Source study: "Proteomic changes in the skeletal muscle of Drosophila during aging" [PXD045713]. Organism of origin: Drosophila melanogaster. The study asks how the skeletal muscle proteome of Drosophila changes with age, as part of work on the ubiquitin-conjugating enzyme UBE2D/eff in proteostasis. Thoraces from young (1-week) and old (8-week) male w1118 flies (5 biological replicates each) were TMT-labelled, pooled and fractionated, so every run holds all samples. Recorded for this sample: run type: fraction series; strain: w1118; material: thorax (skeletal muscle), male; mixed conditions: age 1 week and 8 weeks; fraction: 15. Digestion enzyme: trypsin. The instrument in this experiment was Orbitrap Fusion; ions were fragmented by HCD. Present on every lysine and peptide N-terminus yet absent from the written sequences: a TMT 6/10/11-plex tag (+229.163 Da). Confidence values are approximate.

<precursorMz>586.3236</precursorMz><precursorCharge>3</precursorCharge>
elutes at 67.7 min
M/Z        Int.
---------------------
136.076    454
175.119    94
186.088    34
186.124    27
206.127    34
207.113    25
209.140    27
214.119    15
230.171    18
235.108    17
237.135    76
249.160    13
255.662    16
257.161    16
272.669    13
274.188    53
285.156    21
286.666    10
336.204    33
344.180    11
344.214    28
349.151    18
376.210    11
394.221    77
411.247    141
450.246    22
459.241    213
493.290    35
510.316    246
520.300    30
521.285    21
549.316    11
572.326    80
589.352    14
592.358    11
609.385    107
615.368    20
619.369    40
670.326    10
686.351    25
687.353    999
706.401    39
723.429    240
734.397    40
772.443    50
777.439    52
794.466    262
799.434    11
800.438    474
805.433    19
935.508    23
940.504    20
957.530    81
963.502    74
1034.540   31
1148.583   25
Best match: NDLDLYANVVHVR - 99%
Elemental formula: C75[13C]4H126N21[15N]O23; Monoisotopic mass: 1755.9471 Da; Precursor mass error: +1.1 ppm; Bonds covered: 12 of 12; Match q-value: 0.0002; Protein match: Isocitric dehydrogenase subunit beta (Idh3b, Q9VD58); Position in protein: 123-135; Measured neutral mass: 1755.949 Da; Residues the ladder does not order: none
Annotated peaks:
| m/z | ion |
|---|---|
| 687.35 | b4 |
| 800.44 | b5 |
| 136.08 | Y immonium |
| 794.47 | y7 |
| 510.32 | y4 |
| 723.43 | y6 |
| 459.24 | b2 |
| 411.25 | y3 |
| 609.39 | y5 |
| 175.12 | y1 |
| 957.53 | y8 |
| 572.33 | b3 |
| 394.22 | y3-NH3 |
| 237.14 | internal-VH |
| 963.50 | b6 |
| 274.19 | y2 |
| 777.44 | y7-NH3 |
| 772.44 | a5 |
| 706.40 | y6-NH3 |
| 493.29 | y4-NH3 |
| 206.13 | y3^2 |
| 186.09 | internal-AN |
| 336.20 | internal-VVH |
| 1034.54 | b7 |
| 344.21 | b1 |
| 209.14 | internal-VH-CO |
| 186.12 | internal-NV-CO |
| 207.11 | internal-YA-CO |
| 1148.58 | b8 |
| 935.51 | a6 |
| 450.25 | internal-NVVH |
| 285.16 | internal-ANV |
| 940.50 | y8-NH3 |
| 230.17 | tag ion |
| 349.15 | internal-YAN |
| 235.11 | internal-YA |
| 257.16 | y2-NH3 |
| 255.66 | y4^2 |
| 214.12 | internal-NV |
| 592.36 | y5-NH3 |
| 670.33 | b4-NH3 |